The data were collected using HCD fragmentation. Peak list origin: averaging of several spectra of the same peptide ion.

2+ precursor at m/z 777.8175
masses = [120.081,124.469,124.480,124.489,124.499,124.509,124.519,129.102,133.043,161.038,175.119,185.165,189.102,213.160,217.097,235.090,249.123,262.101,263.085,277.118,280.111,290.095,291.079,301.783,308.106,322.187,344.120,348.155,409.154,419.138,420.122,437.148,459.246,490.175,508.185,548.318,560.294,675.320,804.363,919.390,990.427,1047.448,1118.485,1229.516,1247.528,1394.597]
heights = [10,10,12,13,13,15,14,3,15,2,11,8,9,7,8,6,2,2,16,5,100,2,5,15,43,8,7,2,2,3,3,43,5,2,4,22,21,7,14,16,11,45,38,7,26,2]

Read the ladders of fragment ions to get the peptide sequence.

The precursor sits at m/z 777.8175 with charge 2+, so the neutral mass is 1553.620 Da.

Starting from water plus a proton (19.018), the y series reads from the C-terminus:
y1 175.119: +156.101 = R
y2 322.187: +147.068 = F
y3 459.246: +137.059 = H
y4 560.294: +101.048 = T
y5 675.320: +115.026 = D
y6 804.363: +129.043 = E
y7 919.390: +115.027 = D
y8 990.427: +71.037 = A
y9 1047.448: +57.021 = G
y10 1118.485: +71.037 = A
y11 1247.528: +129.043 = E
y12 1394.597: +147.069 = F
From the end of the y ladder to the whole peptide (MH+): 160.03 = perhaps C + G (order unknown)

The b series goes from the N-terminus, and its starting value is a proton (1.007):
b ion 308.106: +307.099 = a gap of unknown composition
b ion 437.148: +129.042 = E
b ion 508.185: +71.037 = A

Reading, N- to C-terminus: [160.03]FEAGADEDTHFR (unresolved stretches are given as masses).

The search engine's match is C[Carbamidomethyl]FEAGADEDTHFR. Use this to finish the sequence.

The gap of 160.03 is C[Carbamidomethyl], calculated 160.031.
The whole peptide comes to 1553.621 Da, against 1553.620 measured.

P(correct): 0.99
Interpreted peaks:
- 175.119: y1
- 322.187: y2
- 459.246: y3
- 560.294: y4
- 675.320: y5
- 804.363: y6
- 919.390: y7
- 990.427: y8
- 1047.448: y9
- 1118.485: y10
- 1247.528: y11
- 1394.597: y12
- 308.106: b2
- 437.148: b3
- 508.185: b4
- 1229.516: y11-H2O
- 290.095: b2-H2O
- 419.138: b3-H2O
- 490.175: b4-H2O
- 133.043: a1
- 280.111: a2
- 409.154: a3
- 249.123: int FE-CO
- 277.118: int FE
- 348.155: int FEA
- 120.081: immonium F